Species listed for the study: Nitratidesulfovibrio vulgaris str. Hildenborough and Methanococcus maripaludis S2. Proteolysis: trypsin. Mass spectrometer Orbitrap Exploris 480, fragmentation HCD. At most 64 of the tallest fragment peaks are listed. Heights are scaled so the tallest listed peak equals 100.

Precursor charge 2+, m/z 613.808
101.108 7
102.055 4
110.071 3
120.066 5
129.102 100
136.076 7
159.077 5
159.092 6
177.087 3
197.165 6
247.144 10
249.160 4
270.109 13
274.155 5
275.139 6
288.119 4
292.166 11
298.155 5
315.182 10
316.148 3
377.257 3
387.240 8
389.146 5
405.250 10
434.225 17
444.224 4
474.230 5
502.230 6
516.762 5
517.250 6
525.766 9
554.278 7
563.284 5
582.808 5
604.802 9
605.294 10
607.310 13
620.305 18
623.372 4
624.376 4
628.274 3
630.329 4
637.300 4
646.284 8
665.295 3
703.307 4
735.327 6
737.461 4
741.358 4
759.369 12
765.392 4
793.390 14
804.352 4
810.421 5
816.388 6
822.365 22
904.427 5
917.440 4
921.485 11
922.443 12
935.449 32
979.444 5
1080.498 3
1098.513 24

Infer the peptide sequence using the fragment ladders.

For precursor m/z 613.808 and charge 2+: neutral mass 1225.601 Da.

The y series is read from the C-terminus and starts from water plus a proton (19.018):
y1 120.066: +101.048 = T
y2 177.087: +57.021 = G
y4 434.225: +257.138 = a gap that could be E + K, or R + T
y5 620.305: +186.080 = W
y6 735.327: +115.022 = D
y7 822.365: +87.038 = S
y8 935.449: +113.084 = L/I
y9 1098.513: +163.064 = Y
Subtract the last y ion from the whole peptide (MH+): 128.10 = K

Starting from a proton (1.007), the b series reads from the N-terminus:
b2 292.166: +291.159 = a gap that could be K + Y
b3 405.250: +113.084 = L/I
b5 607.310: +202.060 = a gap that could be A + M, or C + V, or D + S
b6 793.390: +186.080 = W
b7 921.485: +128.095 = K
From the final b ion to the whole peptide (MH+ minus water): 287.11 = a gap that could be T + W

b 921.485 plus y 177.087 differs from the neutral mass plus two protons by 129.04 = E

The match is the peptide KYLSDWKEGT. Its calculated mass is 1225.598 Da. The mass differences alone cannot distinguish L from I.

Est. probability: 99%
Assignments:
m/z 101.108: a1
m/z 102.055: y1-H2O
m/z 120.066: y1
m/z 136.076: immonium Y
m/z 159.077: y2-H2O
m/z 159.092: immonium W
m/z 177.087: y2
m/z 274.155: b2-H2O
m/z 275.139: b2-NH3
m/z 288.119: y3-H2O
m/z 292.166: b2
m/z 315.182: WK internal
m/z 316.148: LSD internal
m/z 377.257: a3
m/z 387.240: b3-H2O
m/z 389.146: SDW internal
m/z 405.250: b3
m/z 434.225: y4
m/z 444.224: WKE internal
m/z 502.230: LSDW internal
m/z 516.762: b8-H2O++
m/z 517.250: b8-NH3++
m/z 525.766: b8++
m/z 554.278: b9++
m/z 604.802: p-H2O++
m/z 605.294: p-NH3++
m/z 607.310: b5
m/z 620.305: y5
m/z 735.327: y6
m/z 765.392: a6
m/z 793.390: b6
m/z 804.352: y7-H2O
m/z 822.365: y7
m/z 917.440: y8-H2O
m/z 921.485: b7
m/z 935.449: y8
m/z 1080.498: y9-H2O
m/z 1098.513: y9